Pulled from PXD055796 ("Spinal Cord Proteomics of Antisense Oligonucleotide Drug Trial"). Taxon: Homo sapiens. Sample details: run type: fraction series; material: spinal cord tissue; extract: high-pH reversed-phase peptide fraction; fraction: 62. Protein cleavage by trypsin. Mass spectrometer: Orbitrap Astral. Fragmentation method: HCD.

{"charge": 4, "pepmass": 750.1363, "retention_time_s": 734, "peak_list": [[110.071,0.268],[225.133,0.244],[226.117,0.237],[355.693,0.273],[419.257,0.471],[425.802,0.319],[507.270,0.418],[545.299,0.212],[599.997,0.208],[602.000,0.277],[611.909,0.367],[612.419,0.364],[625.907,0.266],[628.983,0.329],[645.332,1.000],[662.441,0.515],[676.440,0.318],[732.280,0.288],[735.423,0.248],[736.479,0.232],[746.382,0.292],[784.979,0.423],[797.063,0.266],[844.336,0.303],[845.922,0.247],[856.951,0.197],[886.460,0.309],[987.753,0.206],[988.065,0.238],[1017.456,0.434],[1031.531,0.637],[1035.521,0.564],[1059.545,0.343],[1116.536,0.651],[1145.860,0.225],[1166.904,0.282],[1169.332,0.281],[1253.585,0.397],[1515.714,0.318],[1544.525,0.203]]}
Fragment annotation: 645.33 y7, 1017.46 y10, 1116.54 y11, 1253.59 y12, 1515.71 y14, 419.26 b1, 1031.53 b7, 110.07 H immonium
Top hit: [+304.2071]-NPETGLDLPQLVYHVENEGAAGVDR (confidence 0.90)
Molecular formula: C124[13C]7H206N34[15N]2O44
Precursor error: -0.1 ppm
Share of listed intensity explained: 31%
Backbone bonds with an ion: 7 of 24
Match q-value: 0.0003